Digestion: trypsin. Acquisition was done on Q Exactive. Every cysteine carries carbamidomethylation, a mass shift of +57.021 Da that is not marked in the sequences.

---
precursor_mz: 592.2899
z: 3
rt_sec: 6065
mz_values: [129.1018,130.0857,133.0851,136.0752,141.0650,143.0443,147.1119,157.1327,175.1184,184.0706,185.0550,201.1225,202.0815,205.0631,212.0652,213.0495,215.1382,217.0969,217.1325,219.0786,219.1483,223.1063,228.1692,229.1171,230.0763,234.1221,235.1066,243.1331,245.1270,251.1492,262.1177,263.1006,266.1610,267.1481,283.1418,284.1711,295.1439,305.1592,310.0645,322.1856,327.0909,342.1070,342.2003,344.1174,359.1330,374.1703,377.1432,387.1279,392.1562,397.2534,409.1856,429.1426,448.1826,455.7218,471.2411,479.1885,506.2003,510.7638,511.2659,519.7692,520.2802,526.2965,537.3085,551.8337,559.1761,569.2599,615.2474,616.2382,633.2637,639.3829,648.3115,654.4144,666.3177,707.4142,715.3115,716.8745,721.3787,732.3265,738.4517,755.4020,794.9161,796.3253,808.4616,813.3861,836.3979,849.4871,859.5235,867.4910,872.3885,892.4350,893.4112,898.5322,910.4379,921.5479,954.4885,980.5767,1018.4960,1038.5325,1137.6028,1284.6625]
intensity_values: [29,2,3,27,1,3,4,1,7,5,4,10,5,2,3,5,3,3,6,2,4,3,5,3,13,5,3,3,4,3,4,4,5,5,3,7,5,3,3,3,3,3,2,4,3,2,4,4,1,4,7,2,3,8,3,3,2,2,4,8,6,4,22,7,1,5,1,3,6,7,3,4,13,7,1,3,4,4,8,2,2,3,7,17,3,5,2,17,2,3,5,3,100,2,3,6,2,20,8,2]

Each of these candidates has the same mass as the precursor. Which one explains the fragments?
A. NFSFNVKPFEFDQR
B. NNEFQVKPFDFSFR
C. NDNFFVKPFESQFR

C - NDNFFVKPFESQFR. Looking at matched b and y ions, we get 3 for A, 4 for B and 12 for C.

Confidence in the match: 0.99
Annotation:
175.12: y1
202.08: a2
212.07: b2-18
213.05: b2-17
230.08: b2
305.16: y2-17
322.19: y2
327.09: b3-17
344.12: b3
374.17: internal-PFE
377.14: internal-DNF
409.19: internal-NFF
455.72: y7^2
510.76: y8-18^2
519.77: y8^2
648.31: y5-18
666.32: y5
813.39: y6
892.44: y7-18
893.41: y7-17
910.44: y7
1038.53: y8
1137.60: y9
1284.66: y10